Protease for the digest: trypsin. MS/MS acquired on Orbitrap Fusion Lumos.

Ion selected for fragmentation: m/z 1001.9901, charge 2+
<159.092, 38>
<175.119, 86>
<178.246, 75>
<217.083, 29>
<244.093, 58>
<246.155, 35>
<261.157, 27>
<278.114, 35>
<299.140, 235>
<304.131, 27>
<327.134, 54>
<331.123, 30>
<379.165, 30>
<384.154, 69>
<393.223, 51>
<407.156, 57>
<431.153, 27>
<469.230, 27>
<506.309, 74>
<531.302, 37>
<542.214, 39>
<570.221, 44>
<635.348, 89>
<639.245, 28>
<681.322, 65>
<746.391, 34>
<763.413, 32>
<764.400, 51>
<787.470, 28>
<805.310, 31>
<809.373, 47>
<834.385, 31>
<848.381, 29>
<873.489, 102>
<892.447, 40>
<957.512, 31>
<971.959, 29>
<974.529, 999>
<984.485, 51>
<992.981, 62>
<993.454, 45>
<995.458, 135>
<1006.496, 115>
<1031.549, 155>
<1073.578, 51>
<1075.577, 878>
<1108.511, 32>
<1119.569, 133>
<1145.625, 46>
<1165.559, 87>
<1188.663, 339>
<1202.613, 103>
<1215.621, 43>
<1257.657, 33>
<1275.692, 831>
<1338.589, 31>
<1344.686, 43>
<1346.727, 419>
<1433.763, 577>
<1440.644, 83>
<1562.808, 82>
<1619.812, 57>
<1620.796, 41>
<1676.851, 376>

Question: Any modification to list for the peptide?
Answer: No, nothing to report.

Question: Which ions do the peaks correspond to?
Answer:
175.12: y1
217.08: internal ES
244.09: internal GGE
246.16: y2
278.11: internal YGG
299.14: a2
327.13: b2
331.12: internal GGES
384.15: b3
393.22: y3
407.16: internal YGGE
469.23: internal PLEE
506.31: y4
570.22: b5
635.35: y5
639.25: b6-H2O
746.39: y6-H2O
764.40: y6
957.51: y8-NH3
974.53: y8
992.98: parent-H2O^2
1075.58: y9
1188.66: y10
1275.69: y11
1346.73: y12
1433.76: y13
1562.81: y14
1619.81: y15
1676.85: y16

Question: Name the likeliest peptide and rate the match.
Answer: YYGGESASITPLEELFAR
How sure: secure

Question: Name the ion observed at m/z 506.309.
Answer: m/z 506.309 is y4: the last 4 residues (LFAR), charge 1+.

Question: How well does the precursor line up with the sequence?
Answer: Theory gives m/z 1001.9915; the error is then -1.4 ppm.

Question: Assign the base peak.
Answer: The ion observed at m/z 974.529 is y8. It represents the last 8 residues (PLEELFAR), charge 1+.